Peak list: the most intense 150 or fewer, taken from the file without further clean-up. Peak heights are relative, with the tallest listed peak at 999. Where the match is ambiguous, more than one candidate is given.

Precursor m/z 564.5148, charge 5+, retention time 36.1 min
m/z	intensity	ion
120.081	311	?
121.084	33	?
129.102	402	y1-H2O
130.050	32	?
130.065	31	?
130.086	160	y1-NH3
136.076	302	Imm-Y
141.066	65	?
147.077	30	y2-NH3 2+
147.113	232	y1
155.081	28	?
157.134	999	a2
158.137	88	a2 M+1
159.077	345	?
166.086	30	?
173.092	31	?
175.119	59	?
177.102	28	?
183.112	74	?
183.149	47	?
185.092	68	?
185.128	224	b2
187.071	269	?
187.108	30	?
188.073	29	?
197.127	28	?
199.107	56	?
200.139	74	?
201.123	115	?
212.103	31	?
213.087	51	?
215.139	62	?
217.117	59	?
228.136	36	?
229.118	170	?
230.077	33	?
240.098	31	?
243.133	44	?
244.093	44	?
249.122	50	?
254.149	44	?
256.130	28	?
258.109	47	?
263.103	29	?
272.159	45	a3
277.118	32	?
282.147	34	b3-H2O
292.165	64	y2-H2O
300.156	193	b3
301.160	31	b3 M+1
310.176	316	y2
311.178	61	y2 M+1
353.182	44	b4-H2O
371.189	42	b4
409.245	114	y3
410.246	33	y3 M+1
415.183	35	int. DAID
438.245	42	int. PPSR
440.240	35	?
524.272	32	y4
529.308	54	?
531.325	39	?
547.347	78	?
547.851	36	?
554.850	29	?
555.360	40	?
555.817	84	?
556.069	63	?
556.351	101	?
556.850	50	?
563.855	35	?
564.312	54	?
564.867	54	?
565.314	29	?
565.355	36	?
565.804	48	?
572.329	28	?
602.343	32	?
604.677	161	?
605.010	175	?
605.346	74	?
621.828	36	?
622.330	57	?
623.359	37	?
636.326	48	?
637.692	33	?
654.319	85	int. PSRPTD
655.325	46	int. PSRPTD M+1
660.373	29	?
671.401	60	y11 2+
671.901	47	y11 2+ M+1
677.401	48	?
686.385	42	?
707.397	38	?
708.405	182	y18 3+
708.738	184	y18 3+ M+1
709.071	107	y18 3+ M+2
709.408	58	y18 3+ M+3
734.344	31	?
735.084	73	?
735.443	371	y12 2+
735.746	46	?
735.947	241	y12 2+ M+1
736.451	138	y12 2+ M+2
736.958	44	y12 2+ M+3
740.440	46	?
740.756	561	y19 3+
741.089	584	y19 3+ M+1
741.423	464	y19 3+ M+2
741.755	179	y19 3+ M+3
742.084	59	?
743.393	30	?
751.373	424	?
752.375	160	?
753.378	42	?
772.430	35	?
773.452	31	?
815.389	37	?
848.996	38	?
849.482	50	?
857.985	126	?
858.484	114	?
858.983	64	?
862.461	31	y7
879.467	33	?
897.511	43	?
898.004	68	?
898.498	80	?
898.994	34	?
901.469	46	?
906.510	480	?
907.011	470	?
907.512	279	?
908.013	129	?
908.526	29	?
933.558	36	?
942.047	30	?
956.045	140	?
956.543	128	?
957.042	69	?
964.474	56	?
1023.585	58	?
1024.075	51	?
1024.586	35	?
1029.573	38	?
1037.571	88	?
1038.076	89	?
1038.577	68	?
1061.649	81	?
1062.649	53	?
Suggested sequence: AIDAIDPPSRPTDKPLRLPLQDVYK (0.99)
Monoisotopic mass: 2817.5389 Da | Mass error: -0.4 ppm | Backbone bonds with an ion: 12 of 24 | Specificity: one end was not made by the enzyme | Order not fixed by the main ion series: A1-I2, I5-D6, P8-D13, P15-L18, P19-Q21

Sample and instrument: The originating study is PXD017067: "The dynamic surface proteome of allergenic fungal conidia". The sample was digested using trypsin. Spectra were acquired on Q Exactive.